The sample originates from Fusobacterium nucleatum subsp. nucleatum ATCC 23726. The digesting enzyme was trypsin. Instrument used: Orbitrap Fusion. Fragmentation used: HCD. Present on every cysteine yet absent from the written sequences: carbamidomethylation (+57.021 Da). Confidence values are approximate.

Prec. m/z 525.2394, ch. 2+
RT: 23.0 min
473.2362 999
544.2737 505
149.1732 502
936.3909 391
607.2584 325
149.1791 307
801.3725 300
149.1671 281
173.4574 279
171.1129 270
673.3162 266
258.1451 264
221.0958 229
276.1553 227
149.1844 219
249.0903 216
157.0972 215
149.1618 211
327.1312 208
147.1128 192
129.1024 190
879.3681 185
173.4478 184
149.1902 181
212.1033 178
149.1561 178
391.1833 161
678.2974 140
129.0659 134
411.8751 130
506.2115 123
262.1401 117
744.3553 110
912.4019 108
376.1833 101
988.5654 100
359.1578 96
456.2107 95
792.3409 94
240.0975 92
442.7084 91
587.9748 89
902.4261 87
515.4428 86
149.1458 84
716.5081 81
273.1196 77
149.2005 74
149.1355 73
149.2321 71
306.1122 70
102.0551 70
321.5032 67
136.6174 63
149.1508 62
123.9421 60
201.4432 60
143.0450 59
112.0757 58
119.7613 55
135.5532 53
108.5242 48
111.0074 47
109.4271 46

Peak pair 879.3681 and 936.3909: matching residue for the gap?
The difference is 57.0228, which corresponds to glycine (G), residue mass 57.0215.

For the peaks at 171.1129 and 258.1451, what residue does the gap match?
Observed 87.0322, residue mass 87.0320, matched to serine (S).

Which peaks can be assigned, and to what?
y(1) at 147.1128; y(2) at 276.1553; y(3) at 391.1833; y(4) at 506.2115; y(5) at 607.2584; y(6) at 678.2974; y(7) at 792.3409; y(8) at 879.3681; y(9) at 936.3909; b(2) at 171.1129; b(3) at 258.1451; b(6) at 544.2737; y(1)-18 at 129.1024; internal SNA at 273.1196; imm(E) at 102.0551

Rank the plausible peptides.
LGSNATDDEK
Certainty: 0.99

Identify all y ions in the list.
y1, y2, y3, y4, y5, y6, y7, y8 and y9.

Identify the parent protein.
Autotransporter beta-domain protein (HMPREF0397_1762, D5REX7), residues 610 to 619.